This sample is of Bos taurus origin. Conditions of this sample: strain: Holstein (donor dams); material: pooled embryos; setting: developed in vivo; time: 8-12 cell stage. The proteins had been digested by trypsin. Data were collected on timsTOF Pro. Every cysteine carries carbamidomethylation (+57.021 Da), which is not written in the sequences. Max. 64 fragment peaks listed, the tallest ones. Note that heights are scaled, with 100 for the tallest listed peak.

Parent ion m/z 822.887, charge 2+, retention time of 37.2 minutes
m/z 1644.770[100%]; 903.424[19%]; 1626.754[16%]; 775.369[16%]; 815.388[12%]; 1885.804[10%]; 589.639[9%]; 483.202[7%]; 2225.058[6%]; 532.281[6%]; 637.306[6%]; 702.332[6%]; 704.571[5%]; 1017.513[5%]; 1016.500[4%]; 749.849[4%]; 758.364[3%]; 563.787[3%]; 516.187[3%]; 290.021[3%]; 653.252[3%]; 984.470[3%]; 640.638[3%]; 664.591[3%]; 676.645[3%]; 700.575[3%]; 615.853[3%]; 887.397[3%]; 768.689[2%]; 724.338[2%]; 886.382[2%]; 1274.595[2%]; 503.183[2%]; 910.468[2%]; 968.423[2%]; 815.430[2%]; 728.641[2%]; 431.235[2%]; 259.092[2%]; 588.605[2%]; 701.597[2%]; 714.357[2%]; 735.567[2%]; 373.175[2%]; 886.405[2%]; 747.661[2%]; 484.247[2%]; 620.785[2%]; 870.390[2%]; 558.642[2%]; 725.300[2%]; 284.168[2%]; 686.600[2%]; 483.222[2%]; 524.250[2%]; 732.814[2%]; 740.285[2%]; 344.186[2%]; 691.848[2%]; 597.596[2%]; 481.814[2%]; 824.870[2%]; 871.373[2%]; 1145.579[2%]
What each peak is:
- 284.168: y2
- 431.235: y3
- 532.281: y4
- 775.369: y6
- 903.424: y7
- 1016.500: y8
- 637.306: y10^2+
- 758.364: y12^2+
- 984.470: b8
- 749.849: b12^2+
- 886.405: y7-NH3
- 563.787: y9-H2O^2+
- 483.202: b4-H2O
- 724.338: b6-H2O
- 344.186: a3
- 1644.770: p
- 484.247: int. QLQN
Rank 1: ELEEQLQNETFHK
Assignment confidence: 99%
PTMs: none; Formula: C71H109N19O26; Calculated mass: 1643.7791 Da; Matched intensity: 54%; Bonds covered: 10 of 12; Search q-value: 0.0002; Measured neutral mass: 1643.759 Da; Stretches of unproven order: L2-E3, E4-Q5